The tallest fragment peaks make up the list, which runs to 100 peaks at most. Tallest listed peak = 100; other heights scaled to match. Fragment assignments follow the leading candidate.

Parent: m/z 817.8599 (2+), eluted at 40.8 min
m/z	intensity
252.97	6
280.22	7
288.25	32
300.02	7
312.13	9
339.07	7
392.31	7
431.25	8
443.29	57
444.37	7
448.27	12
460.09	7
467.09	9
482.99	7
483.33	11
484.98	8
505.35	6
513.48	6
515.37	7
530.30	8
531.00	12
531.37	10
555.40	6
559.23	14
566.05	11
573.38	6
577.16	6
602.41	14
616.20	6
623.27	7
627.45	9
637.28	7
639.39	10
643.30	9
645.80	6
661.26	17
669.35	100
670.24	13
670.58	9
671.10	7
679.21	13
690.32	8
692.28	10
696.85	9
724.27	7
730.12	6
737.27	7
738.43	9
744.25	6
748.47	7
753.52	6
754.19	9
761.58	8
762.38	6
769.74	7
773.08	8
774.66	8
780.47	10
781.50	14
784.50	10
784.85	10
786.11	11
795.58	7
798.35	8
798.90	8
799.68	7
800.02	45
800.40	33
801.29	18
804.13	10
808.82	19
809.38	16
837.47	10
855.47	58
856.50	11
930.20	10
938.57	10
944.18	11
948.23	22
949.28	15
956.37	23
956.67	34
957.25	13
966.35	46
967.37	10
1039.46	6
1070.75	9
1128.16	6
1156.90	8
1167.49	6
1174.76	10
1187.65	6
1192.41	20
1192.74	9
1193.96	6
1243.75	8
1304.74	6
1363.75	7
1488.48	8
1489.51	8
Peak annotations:
  669.35 y6
  855.47 y8
  443.29 y4
  966.35 b9
  956.67 y9
  1192.41 b11
  808.82 precursor-H2O++
  661.26 b6-H2O
  670.24 y6 isotope
  679.21 b6
  856.50 y8 isotope
  566.05 b5
  967.37 b9 isotope
  1489.51 b14 isotope
  1243.75 y12
  798.35 y7
  1488.48 b14
  444.37 y4 isotope
  744.25 y14++
Top candidate: M[Oxidation]DESSLTGEPEPQAK
Confidence in the match: very strong
Mods: oxidation on M1; Cleavages seen: 9 of 14; Neutral mass: 1633.705 Da; Residues whose order the peaks leave open: D2-E3, P10-E11, P12-A14

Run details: The sample was sourced from Prymnesium parvum. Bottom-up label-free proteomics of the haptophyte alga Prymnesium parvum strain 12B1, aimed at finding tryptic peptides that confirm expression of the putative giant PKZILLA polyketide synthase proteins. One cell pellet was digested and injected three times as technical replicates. Sample details: strain: 12B1; material: lyophilized cell pellet; extract: tryptic peptides (urea/SDS lysate). Cleavage enzyme: trypsin. Spectra were acquired by CID fragmentation; the instrument was Orbitrap Fusion. Fragment tolerance: 0.5 m/z.